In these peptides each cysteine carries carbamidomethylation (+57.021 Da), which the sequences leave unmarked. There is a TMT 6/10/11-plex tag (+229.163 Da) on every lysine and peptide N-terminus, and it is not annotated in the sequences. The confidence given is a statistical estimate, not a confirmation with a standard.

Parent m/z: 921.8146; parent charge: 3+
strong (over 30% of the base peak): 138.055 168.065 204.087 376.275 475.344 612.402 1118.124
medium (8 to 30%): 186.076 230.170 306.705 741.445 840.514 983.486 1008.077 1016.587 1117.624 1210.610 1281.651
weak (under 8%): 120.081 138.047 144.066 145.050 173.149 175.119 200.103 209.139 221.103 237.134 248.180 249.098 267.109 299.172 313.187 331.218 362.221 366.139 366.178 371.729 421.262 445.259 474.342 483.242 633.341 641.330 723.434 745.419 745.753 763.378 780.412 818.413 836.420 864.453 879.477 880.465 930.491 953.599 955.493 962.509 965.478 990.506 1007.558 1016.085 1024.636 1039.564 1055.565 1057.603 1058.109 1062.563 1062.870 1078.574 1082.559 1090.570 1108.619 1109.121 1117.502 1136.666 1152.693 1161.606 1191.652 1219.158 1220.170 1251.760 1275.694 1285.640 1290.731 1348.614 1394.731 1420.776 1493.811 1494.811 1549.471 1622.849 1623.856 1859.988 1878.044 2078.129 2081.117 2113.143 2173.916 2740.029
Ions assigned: 120.08 -> imm(F) | 138.06 -> HexNAc fragment | 144.07 -> HexNAc fragment | 168.07 -> HexNAc-2H2O | 186.08 -> HexNAc-H2O | 200.10 -> int(QA) | 204.09 -> HexNAc | 209.14 -> int(HV-CO) | 230.17 -> intact tag | 237.13 -> int(HV) | 249.10 -> int(EH-H2O) | 267.11 -> int(EH) | 299.17 -> int(VQA) | 306.71 -> y3(2+) | 313.19 -> int(QAL) | 331.22 -> b1 | 362.22 -> y4-H2O(2+) | 366.14 -> HexHexNAc | 366.18 -> int(VEH) | 376.28 -> y1 | 445.26 -> b2 | 475.34 -> y2 | 612.40 -> y3 | 633.34 -> b4 | 723.43 -> y4-H2O | 741.45 -> y4 | 745.42 -> Y1(3+) | 745.75 -> Y1(3+) isotope | 763.38 -> b5-NH3 | 780.41 -> b5 | 840.51 -> y5 | 879.48 -> b6 | 953.60 -> y6 | 990.51 -> b7-NH3 | 1016.09 -> Y0(2+) | 1016.59 -> Y0(2+) isotope | 1024.64 -> y7 | 1078.57 -> b8 | 1117.62 -> Y1(2+) | 1118.12 -> Y1(2+) isotope | 1152.69 -> y8 | 1191.65 -> b9 | 1219.16 -> Y2(2+) | 1251.76 -> y9 | 1290.73 -> b10
Suggested sequence: TN[+730.2644]STFVQALVEHVK selected as M+2 (0.90)
Theoretical neutral mass: 2760.4210 Da
Protein: Prosaposin (PSAP, P07602)
Taxon: Homo sapiens
Residues whose order the peaks leave open: S3-T4

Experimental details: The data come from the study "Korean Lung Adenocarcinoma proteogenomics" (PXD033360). The sample was taken from Homo sapiens. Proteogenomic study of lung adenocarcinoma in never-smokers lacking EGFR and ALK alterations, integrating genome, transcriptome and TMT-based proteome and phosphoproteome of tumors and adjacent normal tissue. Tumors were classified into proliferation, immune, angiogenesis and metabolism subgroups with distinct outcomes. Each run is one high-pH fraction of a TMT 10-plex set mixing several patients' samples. Recorded for this sample: material: lung tissue; clinical group: never-smoker lung adenocarcinoma without EGFR or ALK alteration; extract: tryptic peptides, high-pH reversed-phase fraction, global proteome; fraction: 8. The enzyme used for digestion was trypsin. Fragmentation was carried out by HCD, with Q Exactive as the instrument.